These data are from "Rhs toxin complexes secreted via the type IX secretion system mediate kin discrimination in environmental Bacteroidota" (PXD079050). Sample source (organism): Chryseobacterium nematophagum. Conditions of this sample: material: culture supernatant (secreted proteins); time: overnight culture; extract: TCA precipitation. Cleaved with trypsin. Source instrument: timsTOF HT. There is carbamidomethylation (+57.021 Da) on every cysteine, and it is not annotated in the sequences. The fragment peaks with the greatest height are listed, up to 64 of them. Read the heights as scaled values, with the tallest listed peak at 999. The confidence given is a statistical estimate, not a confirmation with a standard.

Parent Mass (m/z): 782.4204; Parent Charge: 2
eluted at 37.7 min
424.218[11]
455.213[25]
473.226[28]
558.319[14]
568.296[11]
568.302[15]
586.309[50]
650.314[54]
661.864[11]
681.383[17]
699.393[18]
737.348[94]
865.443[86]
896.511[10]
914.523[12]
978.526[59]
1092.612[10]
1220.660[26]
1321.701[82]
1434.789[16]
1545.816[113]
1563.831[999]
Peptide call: ELTELLKSPENYK
Confidence in the match: 99%
Mods: none
Error: +4.5 ppm
Intensity explained: 91%
Species: Chryseobacterium nematophagum
Precursor neutral mass: 1562.826 Da
Order taken from the database: P9-E10, N11-K13
Peak identities: 1563.831 = precursor, 737.348 = y6, 865.443 = y7, 1321.701 = y11, 978.526 = y8, 650.314 = y5, 586.309 = b5, 473.226 = b4, 1220.660 = y10, 455.213 = b4-H2O, 699.393 = b6, 681.383 = b6-H2O, 1434.789 = y12, 914.523 = b8, 424.218 = y3, 568.296 = b5-H2O, 896.511 = b8-H2O